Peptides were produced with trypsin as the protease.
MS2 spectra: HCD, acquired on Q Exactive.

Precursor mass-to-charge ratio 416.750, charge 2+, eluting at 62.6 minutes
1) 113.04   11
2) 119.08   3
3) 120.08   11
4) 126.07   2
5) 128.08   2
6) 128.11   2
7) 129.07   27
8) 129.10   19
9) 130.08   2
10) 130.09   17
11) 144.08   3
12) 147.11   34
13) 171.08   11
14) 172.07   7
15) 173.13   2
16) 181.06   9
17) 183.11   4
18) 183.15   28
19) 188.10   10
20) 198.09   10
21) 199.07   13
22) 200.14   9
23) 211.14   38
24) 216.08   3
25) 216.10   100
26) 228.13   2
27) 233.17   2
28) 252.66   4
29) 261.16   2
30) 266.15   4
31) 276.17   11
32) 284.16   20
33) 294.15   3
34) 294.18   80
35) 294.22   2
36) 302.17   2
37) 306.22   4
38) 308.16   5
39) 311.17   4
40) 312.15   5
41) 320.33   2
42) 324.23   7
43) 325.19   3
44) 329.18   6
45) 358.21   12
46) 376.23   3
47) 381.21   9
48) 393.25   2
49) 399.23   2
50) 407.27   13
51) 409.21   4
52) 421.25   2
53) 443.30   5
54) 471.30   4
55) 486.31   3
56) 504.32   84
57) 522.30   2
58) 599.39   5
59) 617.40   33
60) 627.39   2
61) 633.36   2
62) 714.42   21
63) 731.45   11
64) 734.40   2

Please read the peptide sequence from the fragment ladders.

The neutral mass calculated from the precursor m/z 416.750 and charge 2+ is 831.485 Da.

y ions read from the C-terminal end; the starting point is water plus a proton (19.018):
y1 147.11: +128.09 = K
y2 294.18: +147.07 = F
y3 407.27: +113.09 = L/I
y4 504.32: +97.05 = P
y5 617.40: +113.08 = L/I
y6 731.45: +114.05 = N
Step from the final y ion to the whole peptide (MH+): 101.04 = T

Reading from the N-terminal end, the b series starts at a proton (1.007):
b2 216.10: +215.09 = a gap that could be N + T, or Q + S
b3 329.18: +113.08 = L/I

Record: peptide TNLPIFK, matched; mass 831.485 Da, calculated. Note that the steps do not separate L from I.

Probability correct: 99%
Assignments: 120.08 [F immonium] | 129.10 [y1-H2O] | 130.09 [y1-NH3] | 147.11 [y1] | 183.15 [internal LP-CO] | 188.10 [a2] | 198.09 [b2-H2O] | 199.07 [b2-NH3] | 200.14 [internal NL-CO] | 211.14 [internal LP] | 216.10 [b2] | 228.13 [internal NL] | 233.17 [internal IF-CO] | 252.66 [y4++] | 261.16 [internal IF] | 276.17 [y2-H2O] | 294.18 [y2] | 311.17 [b3-H2O] | 312.15 [b3-NH3] | 324.23 [internal LPI] | 325.19 [internal NLP] | 329.18 [b3] | 358.21 [internal PIF] | 407.27 [y3] | 409.21 [b4-NH3] | 471.30 [internal LPIF] | 486.31 [y4-H2O] | 504.32 [y4] | 522.30 [b5-NH3] | 617.40 [y5] | 714.42 [y6-NH3] | 731.45 [y6]